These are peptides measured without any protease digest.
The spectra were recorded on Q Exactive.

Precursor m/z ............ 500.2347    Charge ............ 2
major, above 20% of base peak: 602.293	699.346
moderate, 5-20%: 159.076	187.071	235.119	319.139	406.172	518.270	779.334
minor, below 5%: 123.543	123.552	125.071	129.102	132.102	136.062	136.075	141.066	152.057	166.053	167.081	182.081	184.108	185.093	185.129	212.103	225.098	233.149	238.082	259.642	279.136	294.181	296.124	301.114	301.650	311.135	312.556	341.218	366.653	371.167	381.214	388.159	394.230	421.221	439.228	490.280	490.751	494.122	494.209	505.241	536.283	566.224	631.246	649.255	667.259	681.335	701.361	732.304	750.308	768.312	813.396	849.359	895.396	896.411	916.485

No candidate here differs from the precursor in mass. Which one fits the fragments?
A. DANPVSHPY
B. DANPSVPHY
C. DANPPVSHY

It is C, DANPPVSHY.

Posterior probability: 0.99
Explained peaks:
136.075 → imm(Y)
159.076 → a2
182.081 → y1
184.108 → int. NP-CO
187.071 → b2
212.103 → int. NP
225.098 → int. SH
294.181 → int. PPV
301.114 → b3
301.650 → y5++
319.139 → y2
381.214 → int. PPVS
388.159 → y3-H2O
406.172 → y3
421.221 → int. PVSH
505.241 → y4
518.270 → int. PPVSH
602.293 → y5
681.335 → y6-H2O
699.346 → y6
813.396 → y7